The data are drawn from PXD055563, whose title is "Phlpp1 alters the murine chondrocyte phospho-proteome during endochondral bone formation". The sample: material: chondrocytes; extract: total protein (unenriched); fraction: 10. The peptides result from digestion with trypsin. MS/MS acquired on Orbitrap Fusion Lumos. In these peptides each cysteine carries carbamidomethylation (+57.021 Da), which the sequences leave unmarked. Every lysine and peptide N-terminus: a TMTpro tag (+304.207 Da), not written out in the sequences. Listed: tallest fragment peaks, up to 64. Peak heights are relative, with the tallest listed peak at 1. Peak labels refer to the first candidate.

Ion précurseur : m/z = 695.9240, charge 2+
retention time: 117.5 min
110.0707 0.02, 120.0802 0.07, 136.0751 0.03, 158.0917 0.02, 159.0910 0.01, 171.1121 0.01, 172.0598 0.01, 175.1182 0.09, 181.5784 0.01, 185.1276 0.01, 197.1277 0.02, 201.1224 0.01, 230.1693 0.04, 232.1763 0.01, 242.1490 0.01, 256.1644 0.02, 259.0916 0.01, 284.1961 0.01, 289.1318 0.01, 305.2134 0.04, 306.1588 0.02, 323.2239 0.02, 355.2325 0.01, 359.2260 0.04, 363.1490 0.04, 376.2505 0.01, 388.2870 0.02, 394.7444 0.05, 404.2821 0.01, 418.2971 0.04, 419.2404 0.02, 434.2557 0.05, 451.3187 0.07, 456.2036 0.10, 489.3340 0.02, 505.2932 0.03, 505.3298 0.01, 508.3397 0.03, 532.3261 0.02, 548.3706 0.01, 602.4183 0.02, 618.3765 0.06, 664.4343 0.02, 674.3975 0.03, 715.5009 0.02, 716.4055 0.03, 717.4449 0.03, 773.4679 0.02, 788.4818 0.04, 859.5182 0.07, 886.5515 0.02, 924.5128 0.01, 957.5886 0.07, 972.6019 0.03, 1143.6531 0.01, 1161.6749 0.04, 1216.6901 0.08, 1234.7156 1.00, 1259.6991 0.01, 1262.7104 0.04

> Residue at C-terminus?
Arginine, written R.

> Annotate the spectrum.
{"y1-NH3": 158.09, "y1": 175.12, "int VAA": 242.15, "int AAL": 256.16, "int AIV": 284.20, "y2-NH3": 289.13, "intact tag": 305.21, "y2": 306.16, "int AIVA": 355.23, "y3": 419.24, "b1": 434.26, "b2": 505.29, "y4": 532.33, "b3": 618.38, "y6": 674.40, "b4": 717.44, "y7": 773.47, "b5": 788.48, "b6": 859.52, "y8": 886.55, "y9": 957.59, "b7": 972.60}

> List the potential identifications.
EAIVAALLMR (very high)

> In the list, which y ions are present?
y1, y2, y3, y4, y6, y7, y8 and y9.

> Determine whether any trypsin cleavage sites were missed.
No missed sites.

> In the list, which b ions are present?
b1, b2, b3, b4, b5, b6 and b7.

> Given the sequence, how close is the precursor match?
The error is -0.3 ppm relative to the theoretical m/z of 695.9242.